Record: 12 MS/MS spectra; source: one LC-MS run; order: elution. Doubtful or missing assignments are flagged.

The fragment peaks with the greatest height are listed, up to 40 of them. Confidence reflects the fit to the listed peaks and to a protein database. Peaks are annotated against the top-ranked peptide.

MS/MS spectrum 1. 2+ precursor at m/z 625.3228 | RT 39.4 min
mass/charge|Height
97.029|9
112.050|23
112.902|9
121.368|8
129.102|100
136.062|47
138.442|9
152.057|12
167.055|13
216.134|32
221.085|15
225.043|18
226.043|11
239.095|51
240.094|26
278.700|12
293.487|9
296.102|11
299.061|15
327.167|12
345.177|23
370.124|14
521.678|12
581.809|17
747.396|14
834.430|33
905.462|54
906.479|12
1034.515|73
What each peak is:
m/z 747.40: y6
m/z 834.43: y7 +S
m/z 905.46: y8 +A
m/z 1034.52: y9 +E
m/z 581.81: y10(2+) +K
m/z 216.13: b2 +SK
m/z 345.18: b3 +E
m/z 327.17: b3-H2O
Likeliest peptide: SKEASDEIKSR
Chance of being right: 99%
Mods: none
Explained intensity: 37%
Backbone bonds with an ion: 5 of 10
Protein match: Arginine repressor (argR, P63579)
Position in protein: 135-145

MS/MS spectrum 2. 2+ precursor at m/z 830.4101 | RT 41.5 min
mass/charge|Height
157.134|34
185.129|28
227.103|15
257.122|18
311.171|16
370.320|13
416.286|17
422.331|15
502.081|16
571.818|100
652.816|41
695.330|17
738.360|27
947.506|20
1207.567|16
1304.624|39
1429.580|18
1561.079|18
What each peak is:
m/z 947.51: y9
m/z 1207.57: y11 +EM
m/z 1304.62: y12 +P
m/z 652.82: y12(2+)
m/z 738.36: y14(2+) +GN
m/z 185.13: b2 +AL
m/z 695.33: b7-H2O
m/z 157.13: a2
m/z 227.10: internal PE
Likeliest peptide: ALGNPEMSNKNAQASK
Chance of being right: 90%
Mods: none
Explained intensity: 51%
Backbone bonds with an ion: 4 of 15
Protein match: ATP-dependent Clp protease ATP-binding subunit ClpC (clpC, Q99W78)
Position in protein: 141-156

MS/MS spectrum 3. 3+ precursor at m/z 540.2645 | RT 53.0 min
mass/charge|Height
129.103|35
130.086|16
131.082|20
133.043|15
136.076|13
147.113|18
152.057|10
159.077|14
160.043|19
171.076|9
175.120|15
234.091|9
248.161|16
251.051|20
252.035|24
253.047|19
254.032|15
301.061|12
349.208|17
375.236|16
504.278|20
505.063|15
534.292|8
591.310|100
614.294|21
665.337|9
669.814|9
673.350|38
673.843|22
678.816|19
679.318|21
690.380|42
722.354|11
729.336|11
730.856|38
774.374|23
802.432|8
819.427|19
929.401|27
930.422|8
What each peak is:
m/z 175.12: y1 +R
m/z 375.24: y3 +IS
m/z 504.28: y4 +E
m/z 591.31: y5 +S
m/z 690.38: y6 +V
m/z 819.43: y7 +E
m/z 673.35: y11(2+)
m/z 730.86: y12(2+) +D
m/z 774.37: y13(2+) +S
m/z 159.08: b2 +AS
m/z 929.40: b8
m/z 679.32: b12(2+)
m/z 722.35: y12-NH3(2+)
m/z 131.08: a2
Likeliest peptide: ASDNRQQEVSEISR
Chance of being right: 99%
Mods: none
Explained intensity: 50%
Backbone bonds with an ion: 10 of 13

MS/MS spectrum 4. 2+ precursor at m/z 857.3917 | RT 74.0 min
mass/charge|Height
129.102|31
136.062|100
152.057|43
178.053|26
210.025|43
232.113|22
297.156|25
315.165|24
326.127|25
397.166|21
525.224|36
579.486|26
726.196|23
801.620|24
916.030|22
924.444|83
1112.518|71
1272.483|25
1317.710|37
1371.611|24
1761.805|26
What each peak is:
m/z 924.44: y9
m/z 1112.52: y11 +ST
m/z 1371.61: y13 +C[Carbamidomethyl]V
m/z 129.10: y1-H2O
Likeliest peptide: GDGLC[Carbamidomethyl]VSTPSGSTAYNK
Chance of being right: 60%

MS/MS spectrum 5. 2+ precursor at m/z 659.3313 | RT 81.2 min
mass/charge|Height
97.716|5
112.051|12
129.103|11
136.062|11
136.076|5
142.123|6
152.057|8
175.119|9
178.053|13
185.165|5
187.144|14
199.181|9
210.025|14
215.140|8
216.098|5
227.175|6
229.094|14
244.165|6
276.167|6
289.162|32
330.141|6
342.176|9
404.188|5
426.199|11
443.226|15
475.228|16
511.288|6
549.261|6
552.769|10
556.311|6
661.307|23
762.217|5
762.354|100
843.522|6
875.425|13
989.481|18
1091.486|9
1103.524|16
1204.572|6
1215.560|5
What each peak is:
m/z 175.12: y1 +R
m/z 289.16: y2 +N
m/z 404.19: y3 +D
m/z 475.23: y4 +A
m/z 661.31: y5 +W
m/z 762.35: y6 +T
m/z 989.48: y8 +NI
m/z 1103.52: y9 +N
m/z 1204.57: y10 +T
m/z 215.14: b2 +LT
m/z 443.23: b4 +NN
m/z 556.31: b5 +I
m/z 426.20: b4-NH3
m/z 187.14: a2
m/z 216.10: internal TN
m/z 229.09: internal NN
m/z 330.14: internal TNN
m/z 342.18: internal NNI
Likeliest peptide: LTNNITWADNR
Chance of being right: 99%
Mods: none
Explained intensity: 64%
Backbone bonds with an ion: 10 of 10

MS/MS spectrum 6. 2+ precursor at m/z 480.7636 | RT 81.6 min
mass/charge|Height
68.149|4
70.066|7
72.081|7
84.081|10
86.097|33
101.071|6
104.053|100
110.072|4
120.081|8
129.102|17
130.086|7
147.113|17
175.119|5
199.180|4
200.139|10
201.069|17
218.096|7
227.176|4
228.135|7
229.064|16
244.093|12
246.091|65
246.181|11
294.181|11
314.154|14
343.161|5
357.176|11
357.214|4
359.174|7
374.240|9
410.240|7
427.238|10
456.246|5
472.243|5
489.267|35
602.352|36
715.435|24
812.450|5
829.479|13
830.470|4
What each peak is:
m/z 147.11: y1 +K
m/z 246.18: y2 +V
m/z 374.24: y3 +Q
m/z 489.27: y4 +D
m/z 602.35: y5 +I
m/z 715.44: y6 +I
m/z 829.48: y7 +N
m/z 246.09: b2 +MN
m/z 359.17: b3 +I
m/z 129.10: y1-H2O
m/z 130.09: y1-NH3
m/z 357.21: y3-NH3
m/z 812.45: y7-NH3
m/z 229.06: b2-NH3
m/z 218.10: a2
m/z 199.18: internal II-CO
m/z 200.14: internal NI-CO
m/z 227.18: internal II
m/z 228.14: internal NI
m/z 244.09: internal DQ
m/z 343.16: internal DQV
m/z 357.18: internal IDQ
m/z 456.25: internal NIID
m/z 72.08: Imm-V
m/z 84.08: Imm-K-NH3
m/z 86.10: Imm-L/I
m/z 101.07: Imm-Q
m/z 104.05: Imm-M
Likeliest peptide: MNIIDQVK
Chance of being right: 99%
Mods: none
Explained intensity: 83%
Backbone bonds with an ion: 7 of 7
Protein match: Arginine--tRNA ligase (argS, Q932F6)
Position in protein: 1-8

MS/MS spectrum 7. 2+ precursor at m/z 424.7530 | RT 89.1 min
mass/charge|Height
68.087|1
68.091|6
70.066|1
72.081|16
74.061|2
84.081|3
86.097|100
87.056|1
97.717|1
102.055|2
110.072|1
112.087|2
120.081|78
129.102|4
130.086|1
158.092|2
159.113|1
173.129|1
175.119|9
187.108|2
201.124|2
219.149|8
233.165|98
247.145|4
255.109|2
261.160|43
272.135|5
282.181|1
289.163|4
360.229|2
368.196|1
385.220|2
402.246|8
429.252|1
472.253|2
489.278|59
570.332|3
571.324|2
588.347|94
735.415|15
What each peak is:
m/z 175.12: y1 +R
m/z 289.16: y2 +N
m/z 402.25: y3 +L
m/z 489.28: y4 +S
m/z 588.35: y5 +V
m/z 735.42: y6 +F
m/z 261.16: b2 +LF
m/z 360.23: b3 +V
m/z 158.09: y1-NH3
m/z 272.14: y2-NH3
m/z 385.22: y3-NH3
m/z 472.25: y4-NH3
m/z 570.33: y5-H2O
m/z 571.32: y5-NH3
m/z 429.25: b4-H2O
m/z 233.17: a2
m/z 159.11: internal VS-CO
m/z 173.13: internal SL-CO
m/z 187.11: internal VS
m/z 201.12: internal SL
m/z 219.15: internal FV-CO
m/z 247.15: internal FV
m/z 72.08: Imm-V
m/z 86.10: Imm-L/I
m/z 87.06: Imm-N
m/z 112.09: Imm-R-NH3
m/z 120.08: Imm-F
Likeliest peptide: LFVSLNR
Chance of being right: 99%
Mods: none
Explained intensity: 95%
Backbone bonds with an ion: 6 of 6

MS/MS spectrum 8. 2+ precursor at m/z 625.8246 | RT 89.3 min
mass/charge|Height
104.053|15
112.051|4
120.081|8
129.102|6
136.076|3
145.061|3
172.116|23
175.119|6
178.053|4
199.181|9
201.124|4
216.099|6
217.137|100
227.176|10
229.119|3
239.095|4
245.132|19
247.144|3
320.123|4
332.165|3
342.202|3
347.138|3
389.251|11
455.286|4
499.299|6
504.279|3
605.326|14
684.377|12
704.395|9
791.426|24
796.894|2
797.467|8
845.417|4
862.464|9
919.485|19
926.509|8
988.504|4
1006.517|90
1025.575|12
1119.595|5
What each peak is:
m/z 175.12: y1 +R
m/z 389.25: y3 +LT
m/z 504.28: y4 +D
m/z 605.33: y5 +T
m/z 704.40: y6 +V
m/z 791.43: y7 +S
m/z 862.46: y8 +A
m/z 919.49: y9 +G
m/z 1006.52: y10 +S
m/z 1119.60: y11 +I
m/z 245.13: b2 +MI
m/z 332.17: b3 +S
m/z 988.50: y10-H2O
m/z 217.14: a2
m/z 145.06: internal SG
m/z 201.12: internal IS
m/z 216.10: internal SGA
m/z 229.12: internal DL
m/z 104.05: Imm-M
Likeliest peptide: MISGASVTDLTR
Chance of being right: 99%
Mods: none
Explained intensity: 71%
Backbone bonds with an ion: 10 of 11
Probable second peptide in the scan: IIVEIGQPVQR, charge 2, m/z 626.37; its peaks: b2 227.18, b4 455.29, y4 499.30, y6 684.38, y7 797.47, y8 926.51, y9 1025.58

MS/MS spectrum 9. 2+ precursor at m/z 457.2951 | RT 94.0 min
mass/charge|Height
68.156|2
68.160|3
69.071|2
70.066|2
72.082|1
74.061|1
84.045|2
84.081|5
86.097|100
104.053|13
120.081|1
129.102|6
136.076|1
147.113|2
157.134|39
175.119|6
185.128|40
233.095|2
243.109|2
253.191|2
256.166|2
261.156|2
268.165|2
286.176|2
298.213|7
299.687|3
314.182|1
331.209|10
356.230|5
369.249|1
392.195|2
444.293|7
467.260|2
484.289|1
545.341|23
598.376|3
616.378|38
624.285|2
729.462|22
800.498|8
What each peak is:
m/z 175.12: y1 +R
m/z 331.21: y3 +GV
m/z 444.29: y4 +L
m/z 545.34: y5 +T
m/z 616.38: y6 +A
m/z 729.46: y7 +I
m/z 800.50: y8 +A
m/z 185.13: b2 +LA
m/z 298.21: b3 +I
m/z 369.25: b4 +A
m/z 314.18: y3-NH3
m/z 299.69: y6-H2O(2+)
m/z 356.23: y7-H2O(2+)
m/z 157.13: a2
m/z 256.17: internal AIA
m/z 268.17: internal IAT-H2O
m/z 286.18: internal IAT
m/z 72.08: Imm-V
m/z 74.06: Imm-T
m/z 86.10: Imm-L/I
Likeliest peptide: LAIATLGVR
Chance of being right: 99%
Mods: none
Explained intensity: 85%
Backbone bonds with an ion: 7 of 8
Protein match: Acid sugar phosphatase (nagD, Q99VE8)
Position in protein: 130-138

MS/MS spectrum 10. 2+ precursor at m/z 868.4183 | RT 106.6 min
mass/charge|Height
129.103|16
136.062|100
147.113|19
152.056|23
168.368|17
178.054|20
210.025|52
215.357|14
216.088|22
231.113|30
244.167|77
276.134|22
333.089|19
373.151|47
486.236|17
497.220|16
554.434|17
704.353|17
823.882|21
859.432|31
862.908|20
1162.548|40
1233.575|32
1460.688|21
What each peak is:
m/z 147.11: y1 +K
m/z 244.17: y2 +P
m/z 1162.55: y10
m/z 1233.58: y11 +A
m/z 1460.69: y13 +NL
m/z 276.13: b2 +QF
m/z 129.10: y1-H2O
m/z 373.15: b3-NH3
m/z 486.24: b4-NH3
Likeliest peptide: QFNLADQSESQMIPK
Chance of being right: 90%
Mods: none
Explained intensity: 41%
Backbone bonds with an ion: 5 of 14
Protein match: HTH-type transcriptional regulator SarS (sarS, Q7A2Y8)
Position in protein: 117-131

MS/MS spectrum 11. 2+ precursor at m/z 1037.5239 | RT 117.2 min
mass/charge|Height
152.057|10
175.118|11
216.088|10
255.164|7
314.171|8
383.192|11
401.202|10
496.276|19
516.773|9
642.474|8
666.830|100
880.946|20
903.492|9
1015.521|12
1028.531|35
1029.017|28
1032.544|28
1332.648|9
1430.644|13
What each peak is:
m/z 175.12: y1 +R
m/z 903.49: y7
m/z 1032.54: y8 +E
m/z 1332.65: y11 +NAD
m/z 666.83: y11(2+)
m/z 880.95: y15(2+)
m/z 314.17: b3 +ALE
m/z 401.20: b4 +S
m/z 1015.52: y8-NH3
m/z 1430.64: y12-NH3
m/z 383.19: b4-H2O
m/z 496.28: b5-H2O
m/z 1028.53: parent-H2O(2+)
m/z 1029.02: parent-NH3(2+)
Likeliest peptide: ALESIIDNADETTQERLR
Chance of being right: 90%
Mods: none
Explained intensity: 88%
Backbone bonds with an ion: 6 of 17

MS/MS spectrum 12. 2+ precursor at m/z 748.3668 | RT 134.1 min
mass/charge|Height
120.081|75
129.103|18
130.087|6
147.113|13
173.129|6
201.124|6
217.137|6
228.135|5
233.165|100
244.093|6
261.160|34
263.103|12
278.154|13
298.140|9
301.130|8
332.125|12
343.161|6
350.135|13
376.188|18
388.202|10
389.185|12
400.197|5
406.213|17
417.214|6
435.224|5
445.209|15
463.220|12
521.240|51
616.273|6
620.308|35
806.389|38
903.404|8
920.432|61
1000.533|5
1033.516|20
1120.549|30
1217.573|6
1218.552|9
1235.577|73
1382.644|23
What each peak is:
m/z 147.11: y1 +K
m/z 278.15: y2 +M
m/z 406.21: y3 +Q
m/z 521.24: y4 +D
m/z 620.31: y5 +V
m/z 806.39: y6 +W
m/z 920.43: y7 +N
m/z 1033.52: y8 +L
m/z 1120.55: y9 +S
m/z 1235.58: y10 +D
m/z 1382.64: y11 +F
m/z 261.16: b2 +IF
m/z 376.19: b3 +D
m/z 463.22: b4 +S
m/z 129.10: y1-H2O
m/z 130.09: y1-NH3
m/z 388.20: y3-H2O
m/z 389.19: y3-NH3
m/z 903.40: y7-NH3
m/z 1217.57: y10-H2O
m/z 1218.55: y10-NH3
m/z 445.21: b4-H2O
m/z 233.17: a2
m/z 435.22: a4
m/z 173.13: internal SL-CO
m/z 201.12: internal SL
m/z 228.14: internal LN
m/z 244.09: internal DQ
m/z 263.10: internal FD
m/z 301.13: internal NW
m/z 332.13: internal FDS-H2O
m/z 343.16: internal VDQ
m/z 350.14: internal FDS
m/z 400.20: internal NWV
m/z 120.08: Imm-F
Likeliest peptide: IFDSLNWVDQMK
Chance of being right: 99%
Mods: none
Explained intensity: 96%
Backbone bonds with an ion: 11 of 11
Protein match: Pyruvate carboxylase (pycA, A0A0H3JRU9)
Position in protein: 646-657

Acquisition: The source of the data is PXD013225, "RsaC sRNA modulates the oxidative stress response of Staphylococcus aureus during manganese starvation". The sample derives from Staphylococcus aureus. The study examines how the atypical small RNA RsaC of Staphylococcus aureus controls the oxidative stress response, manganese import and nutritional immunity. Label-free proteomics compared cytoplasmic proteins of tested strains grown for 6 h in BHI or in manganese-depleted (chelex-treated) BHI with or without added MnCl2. Conditions of this sample: material: cytoplasmic proteins; method: label-free nanoLC-MS/MS. Peptides were produced with trypsin as the protease.